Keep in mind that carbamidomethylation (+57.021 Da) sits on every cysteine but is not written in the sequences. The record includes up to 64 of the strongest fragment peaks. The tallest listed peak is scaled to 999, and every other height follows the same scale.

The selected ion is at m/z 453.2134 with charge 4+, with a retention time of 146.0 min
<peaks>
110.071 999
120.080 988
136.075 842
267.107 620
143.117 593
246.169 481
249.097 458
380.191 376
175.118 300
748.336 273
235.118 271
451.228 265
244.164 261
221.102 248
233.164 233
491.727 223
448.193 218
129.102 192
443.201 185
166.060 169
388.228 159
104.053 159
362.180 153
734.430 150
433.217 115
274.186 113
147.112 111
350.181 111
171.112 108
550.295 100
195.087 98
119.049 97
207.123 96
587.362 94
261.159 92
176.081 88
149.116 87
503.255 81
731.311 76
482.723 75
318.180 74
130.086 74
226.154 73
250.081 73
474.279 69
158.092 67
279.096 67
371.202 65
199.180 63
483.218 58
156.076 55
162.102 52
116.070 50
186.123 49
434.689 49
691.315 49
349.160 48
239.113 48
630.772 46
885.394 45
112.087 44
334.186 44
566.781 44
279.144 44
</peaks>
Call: EHIAVYDPHGGMDNVR
Match confidence: 0.99
Close rivals: -
Formula: C77H116N24O25S
Cleavages seen: 12 of 15
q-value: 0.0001
Precursor neutral mass: 1808.824 Da
Residues the ladder does not order: E1-H2, Y6-D7, G11-M12
Peak assignments:
<peaks>
110.071 999 <immonium H>
120.080 988 <unassigned>
136.075 842 <immonium Y>
267.107 620 <b2>
143.117 593 <int AV-28>
246.169 481 <unassigned>
249.097 458 <b2-18>
380.191 376 <b3>
175.118 300 <y1>
748.336 273 <y7>
235.118 271 <int PH>
451.228 265 <b4>
244.164 261 <unassigned>
221.102 248 <unassigned>
233.164 233 <unassigned>
491.727 223 <y9^2>
448.193 218 <unassigned>
129.102 192 <unassigned>
443.201 185 <y8^2>
166.060 169 <unassigned>
388.228 159 <y3>
104.053 159 <immonium M>
362.180 153 <b3-18>
734.430 150 <unassigned>
433.217 115 <b4-18>
274.186 113 <y2>
147.112 111 <unassigned>
350.181 111 <unassigned>
171.112 108 <int AV>
550.295 100 <b5>
195.087 98 <int HG>
119.049 97 <unassigned>
207.123 96 <int PH-28>
587.362 94 <unassigned>
261.159 92 <unassigned>
176.081 88 <unassigned>
149.116 87 <unassigned>
503.255 81 <y4>
731.311 76 <y7-17>
482.723 75 <y9-18^2>
318.180 74 <unassigned>
130.086 74 <unassigned>
226.154 73 <unassigned>
250.081 73 <unassigned>
474.279 69 <unassigned>
158.092 67 <y1-17>
279.096 67 <int YD>
371.202 65 <y3-17>
199.180 63 <unassigned>
483.218 58 <y9-17^2>
156.076 55 <unassigned>
162.102 52 <unassigned>
116.070 50 <unassigned>
186.123 49 <unassigned>
434.689 49 <y8-17^2>
691.315 49 <y6>
349.160 48 <int PHGG>
239.113 48 <a2>
630.772 46 <y11^2>
885.394 45 <y8>
112.087 44 <immonium R-17>
334.186 44 <unassigned>
566.781 44 <unassigned>
279.144 44 <unassigned>
</peaks>

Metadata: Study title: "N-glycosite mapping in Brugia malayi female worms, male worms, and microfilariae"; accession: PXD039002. Material from Brugia malayi was analysed. Sample conditions: material: whole worms; time: adult male; treatment: PNGase F deglycosylation in 18O water; extract: total tryptic peptides (no enrichment). Protease used: trypsin. The data come from Q Exactive.